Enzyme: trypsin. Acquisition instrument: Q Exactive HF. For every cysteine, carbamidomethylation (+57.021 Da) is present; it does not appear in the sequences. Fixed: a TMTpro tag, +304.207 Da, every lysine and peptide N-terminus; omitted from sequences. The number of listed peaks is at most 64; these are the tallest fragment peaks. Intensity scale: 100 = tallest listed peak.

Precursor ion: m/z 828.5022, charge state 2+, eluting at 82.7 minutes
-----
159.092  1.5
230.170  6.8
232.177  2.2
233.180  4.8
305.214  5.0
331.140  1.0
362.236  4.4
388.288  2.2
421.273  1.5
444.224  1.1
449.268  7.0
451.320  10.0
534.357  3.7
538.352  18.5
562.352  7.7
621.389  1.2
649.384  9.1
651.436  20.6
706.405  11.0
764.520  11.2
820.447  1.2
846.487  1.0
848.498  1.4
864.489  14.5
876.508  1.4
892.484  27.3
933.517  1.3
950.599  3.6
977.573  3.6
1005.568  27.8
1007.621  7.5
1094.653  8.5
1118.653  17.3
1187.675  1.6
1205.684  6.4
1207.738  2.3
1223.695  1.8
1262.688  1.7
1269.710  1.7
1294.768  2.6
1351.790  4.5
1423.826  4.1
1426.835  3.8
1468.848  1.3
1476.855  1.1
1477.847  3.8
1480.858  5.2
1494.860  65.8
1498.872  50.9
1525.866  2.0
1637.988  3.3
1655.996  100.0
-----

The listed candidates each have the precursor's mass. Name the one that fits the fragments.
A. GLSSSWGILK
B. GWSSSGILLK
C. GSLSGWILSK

Selected: C, GSLSGWILSK. Match counts for b and y ions: 8 for A, 4 for B and 18 for C.

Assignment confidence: 99%
Interpreted peaks:
159.092 → imm. W
305.214 → tag ion
331.140 → SGW internal
362.236 → b1
421.273 → a2
444.224 → LSGW internal
449.268 → b2
451.320 → y1
534.357 → a3
538.352 → y2
562.352 → b3
621.389 → a4
649.384 → b4
651.436 → y3
706.405 → b5
764.520 → y4
864.489 → a6
892.484 → b6
950.599 → y5
977.573 → a7
1005.568 → b7
1007.621 → y6
1094.653 → y7
1118.653 → b8
1187.675 → b9-H2O
1205.684 → b9
1207.738 → y8
1294.768 → y9
1655.996 → precursor